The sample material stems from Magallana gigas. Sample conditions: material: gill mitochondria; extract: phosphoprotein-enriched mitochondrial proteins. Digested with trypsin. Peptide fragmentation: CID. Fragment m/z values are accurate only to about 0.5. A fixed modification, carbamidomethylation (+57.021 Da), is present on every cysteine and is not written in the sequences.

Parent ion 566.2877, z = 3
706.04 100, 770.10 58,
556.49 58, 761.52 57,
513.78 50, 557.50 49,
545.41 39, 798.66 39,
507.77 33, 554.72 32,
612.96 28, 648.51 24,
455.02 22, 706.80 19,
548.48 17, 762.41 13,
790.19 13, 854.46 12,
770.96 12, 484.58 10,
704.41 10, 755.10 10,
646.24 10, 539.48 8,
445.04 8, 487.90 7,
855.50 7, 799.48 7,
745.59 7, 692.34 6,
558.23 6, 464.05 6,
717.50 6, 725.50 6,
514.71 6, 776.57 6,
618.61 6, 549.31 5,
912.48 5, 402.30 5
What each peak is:
402.30,b4
487.90,y8^2
513.78,y13^3
554.72,b10^2
556.49,y9^2
612.96,y10^2
648.51,y11^2
706.04,y12^2
717.50,y6
725.50,b13^2
770.10,y13^2
798.66,y14^2
Sequence: TGQDAIHQEQELVTK (0.99)
Modified residues: none
Theoretical neutral mass: 1695.8428 Da
Mass error: -0.9 ppm
Matched intensity: 50%
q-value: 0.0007
Precursor neutral mass: 1695.841 Da
Order taken from the database: Q8-E9, E11-V13, T14-K15